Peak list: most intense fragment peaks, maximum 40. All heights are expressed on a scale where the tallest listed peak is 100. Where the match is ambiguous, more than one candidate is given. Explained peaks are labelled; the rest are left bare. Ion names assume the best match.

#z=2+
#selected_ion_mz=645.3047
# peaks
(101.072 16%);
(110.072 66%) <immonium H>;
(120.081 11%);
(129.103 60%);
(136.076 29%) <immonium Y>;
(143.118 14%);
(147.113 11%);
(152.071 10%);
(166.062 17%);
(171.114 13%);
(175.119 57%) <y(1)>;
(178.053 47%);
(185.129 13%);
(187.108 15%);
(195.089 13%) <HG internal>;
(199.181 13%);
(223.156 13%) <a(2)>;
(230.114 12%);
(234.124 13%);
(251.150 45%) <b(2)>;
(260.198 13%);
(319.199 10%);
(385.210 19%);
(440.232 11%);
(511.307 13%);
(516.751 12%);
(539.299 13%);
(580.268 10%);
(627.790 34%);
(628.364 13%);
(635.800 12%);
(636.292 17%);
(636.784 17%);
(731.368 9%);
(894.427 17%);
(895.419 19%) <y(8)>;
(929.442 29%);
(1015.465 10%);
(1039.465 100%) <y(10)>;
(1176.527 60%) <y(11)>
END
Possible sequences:
#1 LHGSC[Carbamidomethyl]GYSGVPR, probability 90%
Mods: carbamidomethylation on C5
Calculated mass: 1288.5983 Da
Precursor error: -2.6 ppm
Intensity explained: 44%
Precursor neutral mass: 1288.595 Da
Order not shown by the fragments: G3-S4, C5-P11

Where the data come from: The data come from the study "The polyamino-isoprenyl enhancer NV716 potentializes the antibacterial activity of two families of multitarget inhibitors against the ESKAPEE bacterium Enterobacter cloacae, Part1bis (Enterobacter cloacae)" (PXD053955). organism=Enterobacter cloacae. Conditions of this sample: strain: ATCC 23355; material: cell lysate; extract: streptavidin enrichment of click-labelled proteins. The proteins had been digested by trypsin. Measurements were performed with Q Exactive Plus as the instrument. Fragments with a clear isotope pattern were recalculated as singly charged ions.